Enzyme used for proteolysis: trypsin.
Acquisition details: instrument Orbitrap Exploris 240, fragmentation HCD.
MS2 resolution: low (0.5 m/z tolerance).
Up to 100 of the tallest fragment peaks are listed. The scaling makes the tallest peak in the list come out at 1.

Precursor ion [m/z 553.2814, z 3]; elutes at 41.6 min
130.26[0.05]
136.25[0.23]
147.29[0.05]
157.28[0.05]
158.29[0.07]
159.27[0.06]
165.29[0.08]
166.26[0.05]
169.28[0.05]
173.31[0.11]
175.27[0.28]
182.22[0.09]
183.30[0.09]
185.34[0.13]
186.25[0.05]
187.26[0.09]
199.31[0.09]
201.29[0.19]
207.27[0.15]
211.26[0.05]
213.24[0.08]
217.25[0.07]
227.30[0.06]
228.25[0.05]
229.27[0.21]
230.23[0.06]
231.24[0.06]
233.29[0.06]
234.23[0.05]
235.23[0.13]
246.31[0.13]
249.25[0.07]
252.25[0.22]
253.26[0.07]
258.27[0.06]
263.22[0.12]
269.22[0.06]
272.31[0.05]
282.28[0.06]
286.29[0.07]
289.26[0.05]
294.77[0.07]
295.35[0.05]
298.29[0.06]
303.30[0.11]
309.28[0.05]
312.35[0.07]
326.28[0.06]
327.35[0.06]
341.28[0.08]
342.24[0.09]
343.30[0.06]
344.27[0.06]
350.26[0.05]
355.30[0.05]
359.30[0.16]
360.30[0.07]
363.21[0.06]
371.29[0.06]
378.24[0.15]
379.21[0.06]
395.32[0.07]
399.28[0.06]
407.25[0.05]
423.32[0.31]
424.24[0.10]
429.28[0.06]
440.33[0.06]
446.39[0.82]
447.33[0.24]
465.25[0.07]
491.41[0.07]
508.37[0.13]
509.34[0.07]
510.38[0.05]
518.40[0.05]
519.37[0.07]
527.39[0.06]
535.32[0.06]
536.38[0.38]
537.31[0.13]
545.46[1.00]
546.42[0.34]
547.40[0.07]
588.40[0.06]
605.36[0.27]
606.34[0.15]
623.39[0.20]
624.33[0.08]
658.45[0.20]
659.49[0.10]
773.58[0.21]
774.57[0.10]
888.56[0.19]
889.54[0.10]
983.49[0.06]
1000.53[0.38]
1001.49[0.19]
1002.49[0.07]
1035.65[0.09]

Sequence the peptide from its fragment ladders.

For precursor m/z 553.2814 and charge 3+: neutral mass 1656.822 Da.

Reading from the C-terminal end, the y series starts at water plus a proton (19.018):
y1 175.27: +156.25 = R
y2 246.31: +71.04 = A
y3 359.30: +112.99 = L/I
y4 446.39: +87.09 = S
y5 545.46: +99.07 = V
y6 658.45: +112.99 = L/I
y7 773.58: +115.13 = D
y8 888.56: +114.98 = D
y9 1035.65: +147.09 = F
Between the last y ion and the whole peptide (MH+): 622.18 = a gap of unknown composition

b ions: N-terminus first, starting mass one proton (1.007):
b2 252.25: +251.24 = a gap that could be H + N
b3 309.28: +57.03 = G
b4 423.32: +114.04 = N
b5 536.38: +113.06 = L/I
b6 623.39: +87.01 = S
b 1000.53: +377.14 = a gap of unknown composition

These singly charged ions give only part of the sequence: <251.24>GNLSFDDLVSLAR. Each L may be isoleucine.

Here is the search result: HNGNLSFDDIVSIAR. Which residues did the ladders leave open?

251.24 = HN (calculated 251.102)
The whole peptide comes to 1656.822 Da, against 1656.822 measured.

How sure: 0.99
Matched peaks: 545.46 -> y5 | 446.39 -> y4 | 536.38 -> b5 | 1000.53 -> b9 | 546.42 -> y5 isotope | 423.32 -> b4 | 175.27 -> y1 | 605.36 -> b6-H2O | 447.33 -> y4 isotope | 252.25 -> b2 | 229.27 -> y2-NH3 | 773.58 -> y7 | 623.39 -> b6 | 658.45 -> y6 | 1001.49 -> b9 isotope | 888.56 -> y8 | 359.30 -> y3 | 246.31 -> y2 | 508.37 -> a5 | 235.23 -> b2-NH3 | 537.31 -> b5 isotope | 774.57 -> y7 isotope | 659.49 -> y6 isotope | 424.24 -> b4 isotope | 889.54 -> y8 isotope | 1035.65 -> y9 | 624.33 -> b6 isotope | 519.37 -> b5-NH3 | 309.28 -> b3